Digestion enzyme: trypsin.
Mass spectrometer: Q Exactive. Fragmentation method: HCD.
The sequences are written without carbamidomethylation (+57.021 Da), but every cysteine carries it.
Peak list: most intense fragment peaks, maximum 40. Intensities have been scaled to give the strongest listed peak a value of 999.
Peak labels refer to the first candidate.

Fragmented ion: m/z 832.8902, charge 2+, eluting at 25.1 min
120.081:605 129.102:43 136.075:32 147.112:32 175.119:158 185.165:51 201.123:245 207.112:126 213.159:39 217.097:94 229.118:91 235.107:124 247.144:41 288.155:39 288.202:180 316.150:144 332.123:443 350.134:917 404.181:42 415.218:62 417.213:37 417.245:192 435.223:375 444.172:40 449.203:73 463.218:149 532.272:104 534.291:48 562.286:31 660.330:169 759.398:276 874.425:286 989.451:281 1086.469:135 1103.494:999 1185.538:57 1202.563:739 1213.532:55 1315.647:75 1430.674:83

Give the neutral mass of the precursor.
Multiplying (m/z − 1.00728) by 2 gives a neutral mass of 1663.766 Da.

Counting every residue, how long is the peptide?
14 residues.

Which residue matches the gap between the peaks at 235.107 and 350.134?
The separation is 115.027, consistent with aspartate (D) at residue mass 115.027.

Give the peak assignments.
m/z 175.119: y1
m/z 288.202: y2
m/z 417.245: y3
m/z 532.272: y4
m/z 660.330: y5
m/z 759.398: y6
m/z 874.425: y7
m/z 989.451: y8
m/z 1103.494: y9
m/z 1202.563: y10
m/z 1315.647: y11
m/z 1430.674: y12
m/z 235.107: b2
m/z 350.134: b3
m/z 463.218: b4
m/z 562.286: b5
m/z 1086.469: y9-NH3
m/z 1185.538: y10-NH3
m/z 217.097: b2-H2O
m/z 332.123: b3-H2O
m/z 207.112: a2
m/z 435.223: a4
m/z 534.291: a5
m/z 185.165: internal IV-CO
m/z 201.123: internal DI-CO
m/z 213.159: internal IV
m/z 229.118: internal DI
m/z 316.150: internal SDI
m/z 415.218: internal SDIV
m/z 444.172: internal VNDD
m/z 120.081: imm. F

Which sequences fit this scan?
FSDIVNDDVQDELR
Confidence: confident